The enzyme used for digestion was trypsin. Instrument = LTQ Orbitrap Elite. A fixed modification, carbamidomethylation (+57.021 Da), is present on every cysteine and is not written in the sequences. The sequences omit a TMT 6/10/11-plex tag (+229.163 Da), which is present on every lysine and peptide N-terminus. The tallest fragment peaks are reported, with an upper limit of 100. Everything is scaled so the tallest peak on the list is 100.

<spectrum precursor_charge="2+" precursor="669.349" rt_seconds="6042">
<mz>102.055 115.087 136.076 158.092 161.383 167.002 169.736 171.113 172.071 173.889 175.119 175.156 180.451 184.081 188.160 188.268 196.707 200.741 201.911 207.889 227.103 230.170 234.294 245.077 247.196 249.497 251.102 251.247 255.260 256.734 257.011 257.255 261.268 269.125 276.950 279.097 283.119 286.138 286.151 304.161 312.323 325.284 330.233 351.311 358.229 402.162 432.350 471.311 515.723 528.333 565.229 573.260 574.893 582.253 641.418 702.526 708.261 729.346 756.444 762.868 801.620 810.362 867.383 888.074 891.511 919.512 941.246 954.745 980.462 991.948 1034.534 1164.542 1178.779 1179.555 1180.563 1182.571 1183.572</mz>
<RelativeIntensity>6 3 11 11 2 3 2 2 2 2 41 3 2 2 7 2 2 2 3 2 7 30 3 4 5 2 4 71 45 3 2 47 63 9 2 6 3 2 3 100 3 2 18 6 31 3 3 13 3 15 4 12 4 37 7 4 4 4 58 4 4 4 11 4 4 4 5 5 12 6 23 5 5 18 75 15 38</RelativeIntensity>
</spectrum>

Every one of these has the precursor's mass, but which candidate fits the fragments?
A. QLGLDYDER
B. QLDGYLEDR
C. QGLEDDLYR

Which one? A, QLGLDYDER. b and y ions matched to peaks: 13 for A, 6 for B and 5 for C.

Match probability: 99%
Annotated peaks:
ion	m/z
imm E	102.055
imm Y	136.076
y1-17	158.092
int(LG)	171.113
y1	175.119
cleaved tag	230.170
int(DE)	245.077
int(DY-28)	251.102
int(DY)	279.097
y4-17^2	283.119
int(GLD)	286.138
y2-18	286.151
y2	304.161
a1	330.233
b1	358.229
y3-17	402.162
b2	471.311
b3	528.333
y4-17	565.229
y4	582.253
b4	641.418
b5	756.444
y6	810.362
y7	867.383
a6	891.511
b6	919.512
y8	980.462
b7	1034.534